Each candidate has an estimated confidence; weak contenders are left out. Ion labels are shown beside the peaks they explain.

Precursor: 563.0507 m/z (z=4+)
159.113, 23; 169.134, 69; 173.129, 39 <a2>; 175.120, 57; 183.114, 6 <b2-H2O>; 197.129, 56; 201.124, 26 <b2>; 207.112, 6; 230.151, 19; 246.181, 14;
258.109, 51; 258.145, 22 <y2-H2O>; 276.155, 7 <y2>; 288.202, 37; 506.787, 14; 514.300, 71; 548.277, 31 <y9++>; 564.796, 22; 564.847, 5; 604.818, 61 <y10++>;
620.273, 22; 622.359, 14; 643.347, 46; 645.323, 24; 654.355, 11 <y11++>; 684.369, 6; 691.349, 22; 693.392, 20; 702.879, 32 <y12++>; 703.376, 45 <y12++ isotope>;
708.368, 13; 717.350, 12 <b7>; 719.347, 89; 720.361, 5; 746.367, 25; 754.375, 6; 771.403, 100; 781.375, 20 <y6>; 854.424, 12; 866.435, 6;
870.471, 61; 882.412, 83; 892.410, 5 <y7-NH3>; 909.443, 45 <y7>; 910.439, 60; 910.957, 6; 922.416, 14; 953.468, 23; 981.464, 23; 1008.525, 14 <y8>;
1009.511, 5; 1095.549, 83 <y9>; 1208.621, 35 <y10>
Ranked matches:
1) VTTKGDDKPVISVQYRGEEK | 0.99
PTMs: none
Chemical formula: C97H161N27O34
Calculated monoisotopic mass: 2248.1699 Da
Precursor error: +1.7 ppm
Explained intensity: 30%
Bond coverage: 10 of 19
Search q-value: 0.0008
From protein: Heat shock 70 kDa protein (LMXM_28_2770, E9B099)
Residues: 94-113
Neutral mass: 2248.174 Da

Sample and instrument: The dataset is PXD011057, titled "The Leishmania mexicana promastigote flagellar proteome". In terms of species, the sample is from Leishmania mexicana MHOM/GT/2001/U1103. Conditions of this sample: run type: fraction series; time: promastigote stage; material: deflagellated cell bodies; extract: detergent-soluble (1% octylglucoside supernatant); fraction: gel slice 3. Cleavage enzyme: trypsin. Analysis was carried out on Q Exactive.